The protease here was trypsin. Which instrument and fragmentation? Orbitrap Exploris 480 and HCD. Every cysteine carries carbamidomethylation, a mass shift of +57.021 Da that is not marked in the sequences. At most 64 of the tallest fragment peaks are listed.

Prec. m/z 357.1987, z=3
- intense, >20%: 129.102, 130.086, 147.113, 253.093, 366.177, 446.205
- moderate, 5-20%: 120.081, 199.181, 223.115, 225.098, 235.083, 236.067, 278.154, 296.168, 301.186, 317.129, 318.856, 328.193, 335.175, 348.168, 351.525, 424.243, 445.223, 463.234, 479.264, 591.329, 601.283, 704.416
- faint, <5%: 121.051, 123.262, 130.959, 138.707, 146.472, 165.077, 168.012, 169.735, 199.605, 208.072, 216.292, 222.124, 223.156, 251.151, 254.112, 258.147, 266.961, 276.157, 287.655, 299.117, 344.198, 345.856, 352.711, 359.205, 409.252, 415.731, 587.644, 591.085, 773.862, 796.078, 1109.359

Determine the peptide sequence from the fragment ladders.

The precursor's neutral mass is 1068.574 Da, given m/z 357.1987 and charge 3+.

y ladder from the C-terminus, baseline water + proton = 19.018:
y1 147.113: +128.095 = K
y2 278.154: +131.041 = M
y3 335.175: +57.021 = G
y4 463.234: +128.059 = Q
y5 591.329: +128.095 = K
y6 704.416: +113.087 = L/I
From the final y ion to the whole peptide (MH+): 365.17 = a stretch that the mass alone does not identify

b-ion ladder, read starting at the N-terminus, from a single proton (1.007):
b2 253.093: +252.086 = possibly D + H
b3 366.177: +113.084 = L/I
b4 479.264: +113.087 = L/I

Together the steps give {252.086}LLKQGMK, with each open stretch written as its mass. Any L could be I.

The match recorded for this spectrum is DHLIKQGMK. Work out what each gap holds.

- DH: calculated 252.086, observed 252.086
Total: 1068.575 Da calculated, 1068.574 Da from the precursor.

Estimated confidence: 0.99
Ion assignments: y(1)-H2O 129.102; y(1)-NH3 130.086; y(1) 147.113; internal HL-CO 223.156; a(2) 225.098; b(2)-H2O 235.083; internal HL 251.151; b(2) 253.093; y(2) 278.154; y(5)-NH3(2+) 287.655; y(5)(2+) 296.168; internal QGM 317.129; y(8)(3+) 318.856; y(3) 335.175; y(6)-NH3(2+) 344.198; b(3)-H2O 348.168; precursor-NH3(3+) 351.525; y(6)(2+) 352.711; b(6)-H2O(2+) 359.205; b(3) 366.177; y(7)(2+) 409.252; y(4)-H2O 445.223; y(4)-NH3 446.205; y(4) 463.234; b(4) 479.264; y(5) 591.329; y(6) 704.416